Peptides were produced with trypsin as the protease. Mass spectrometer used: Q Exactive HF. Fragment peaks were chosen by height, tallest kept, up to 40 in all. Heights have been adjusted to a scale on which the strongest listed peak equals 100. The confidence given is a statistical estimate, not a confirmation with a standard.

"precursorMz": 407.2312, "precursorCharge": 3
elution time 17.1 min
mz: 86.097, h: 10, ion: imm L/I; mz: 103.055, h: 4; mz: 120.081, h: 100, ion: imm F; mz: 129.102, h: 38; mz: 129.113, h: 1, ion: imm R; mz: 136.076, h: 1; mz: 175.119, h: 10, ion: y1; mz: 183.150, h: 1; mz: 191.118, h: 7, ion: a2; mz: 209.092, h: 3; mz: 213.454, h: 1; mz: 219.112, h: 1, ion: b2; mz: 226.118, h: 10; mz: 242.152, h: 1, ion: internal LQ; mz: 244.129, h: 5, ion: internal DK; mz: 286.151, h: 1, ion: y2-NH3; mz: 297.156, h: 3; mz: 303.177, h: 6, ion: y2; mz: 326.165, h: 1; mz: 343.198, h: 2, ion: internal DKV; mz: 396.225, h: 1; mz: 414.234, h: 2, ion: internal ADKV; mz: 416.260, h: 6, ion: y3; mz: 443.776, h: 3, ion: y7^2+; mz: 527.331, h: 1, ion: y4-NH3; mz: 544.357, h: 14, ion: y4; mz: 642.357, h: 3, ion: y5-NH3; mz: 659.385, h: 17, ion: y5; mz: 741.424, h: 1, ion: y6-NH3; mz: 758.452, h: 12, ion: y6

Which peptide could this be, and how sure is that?
FADKVDKLQR
ID confidence: 99%

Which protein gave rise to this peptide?
DNA-directed RNA polymerase subunit beta (rpoB, A0A1I7NCW8, Hyphomicrobium facile), residues 1050 to 1059 (not unique: other genes encoding it, 1).

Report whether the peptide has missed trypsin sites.
2, C-terminal to K4 and K7.